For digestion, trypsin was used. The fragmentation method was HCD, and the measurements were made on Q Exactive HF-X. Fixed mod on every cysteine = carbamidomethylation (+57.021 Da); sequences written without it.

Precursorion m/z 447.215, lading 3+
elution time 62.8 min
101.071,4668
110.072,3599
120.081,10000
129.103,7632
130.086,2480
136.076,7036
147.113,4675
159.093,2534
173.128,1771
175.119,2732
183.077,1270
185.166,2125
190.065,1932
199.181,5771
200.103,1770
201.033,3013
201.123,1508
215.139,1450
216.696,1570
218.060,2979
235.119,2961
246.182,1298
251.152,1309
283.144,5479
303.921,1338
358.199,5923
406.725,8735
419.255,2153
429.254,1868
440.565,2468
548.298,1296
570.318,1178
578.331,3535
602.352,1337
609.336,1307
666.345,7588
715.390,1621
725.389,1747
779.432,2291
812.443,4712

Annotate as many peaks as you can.
y1 +K at 147.113 | y2 +V at 246.182 | y5 +AFN at 578.331 | y6 +H at 715.390 | y6 2+ at 358.199 | y7 +P at 812.443 | y7 2+ at 406.725 | b2 +GC at 218.060 | y1-H2O at 129.103 | y1-NH3 at 130.086 | a2 at 190.065 | PH internal at 235.119 | Imm-H at 110.072 | Imm-F at 120.081 | Imm-Y at 136.076

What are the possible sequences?
GCFYPHAFNVK
Certainty: 0.99
Competing matches: nothing close

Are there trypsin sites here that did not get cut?
No missed cleavages.

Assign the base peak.
m/z 120.081 is Imm-F: the immonium ion of phenylalanine.

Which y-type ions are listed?
y1, y2, y5, y6 and y7.